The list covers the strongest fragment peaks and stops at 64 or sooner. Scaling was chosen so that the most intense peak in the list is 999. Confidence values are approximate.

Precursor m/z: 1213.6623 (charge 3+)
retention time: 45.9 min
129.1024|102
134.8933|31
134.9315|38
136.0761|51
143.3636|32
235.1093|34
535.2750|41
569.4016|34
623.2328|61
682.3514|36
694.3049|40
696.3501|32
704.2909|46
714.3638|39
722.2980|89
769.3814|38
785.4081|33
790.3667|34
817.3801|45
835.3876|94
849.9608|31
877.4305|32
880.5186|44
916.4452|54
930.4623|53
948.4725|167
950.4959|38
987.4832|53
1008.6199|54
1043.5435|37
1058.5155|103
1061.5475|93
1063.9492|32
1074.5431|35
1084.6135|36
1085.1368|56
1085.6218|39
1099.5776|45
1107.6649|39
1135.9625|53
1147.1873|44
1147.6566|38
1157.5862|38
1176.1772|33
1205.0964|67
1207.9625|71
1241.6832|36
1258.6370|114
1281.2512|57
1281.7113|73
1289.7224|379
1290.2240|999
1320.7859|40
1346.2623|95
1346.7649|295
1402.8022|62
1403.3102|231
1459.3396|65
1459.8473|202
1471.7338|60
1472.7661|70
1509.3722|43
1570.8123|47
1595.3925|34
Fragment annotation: y5 535.2750, y6 +F 682.3514, y7 +S 769.3814, y8 +F 916.4452, y9 +A 987.4832, y10 +A 1058.5155, y11 +V 1157.5862, y12 +T 1258.6370, y14 +NV 1471.7338, y15 +V 1570.8123, y16^2+ +K 849.9608, y26^2+ 1289.7224, y27^2+ +I 1346.2623, y28^2+ +L 1402.8022, y29^2+ +L 1459.3396, b2 +YA 235.1093, b6 623.2328, b7 +V 722.2980, b8 +L 835.3876, b9 +L 948.4725, b10 +I 1061.5475, b22^2+ 1084.6135, y1-18 129.1024, b7-18 704.2909, b8-18 817.3801, b9-18 930.4623, b10-18 1043.5435, a7 694.3049, Imm-Y 136.0761, y26^2+ 13C 1290.2240, y27^2+ 13C 1346.7649, y29^2+ 13C 1459.8473
Proposed peptide: YASEGDVLLIPGKVLGAGSLKVNVTVAAFSFSETAK, 0.90
Mods: none
Formula: C166H268N40O51
Monoisotopic mass: 3637.9607 Da
Precursor error: +1.2 ppm
Share of listed intensity explained: 70%
Bonds covered: 17 of 35
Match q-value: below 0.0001
Protein: Large ribosomal subunit protein eL18 (rpl18e, Q6LXM7)
Residues: 55-90
Protein's organism: Methanococcus maripaludis
Residues whose order the peaks leave open: Y1-A2, S3-D6, P11-L20, N23-V24, S32-K36

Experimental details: Organisms in this study: Nitratidesulfovibrio vulgaris str. Hildenborough and Methanococcus maripaludis S2. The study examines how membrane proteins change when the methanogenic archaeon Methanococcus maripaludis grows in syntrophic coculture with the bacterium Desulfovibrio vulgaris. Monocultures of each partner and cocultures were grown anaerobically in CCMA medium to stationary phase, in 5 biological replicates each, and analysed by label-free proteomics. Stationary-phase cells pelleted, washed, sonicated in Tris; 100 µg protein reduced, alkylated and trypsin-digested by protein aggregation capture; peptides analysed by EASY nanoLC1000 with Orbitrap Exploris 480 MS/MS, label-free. Cleaved with trypsin. These are HCD spectra acquired on Orbitrap Exploris 480.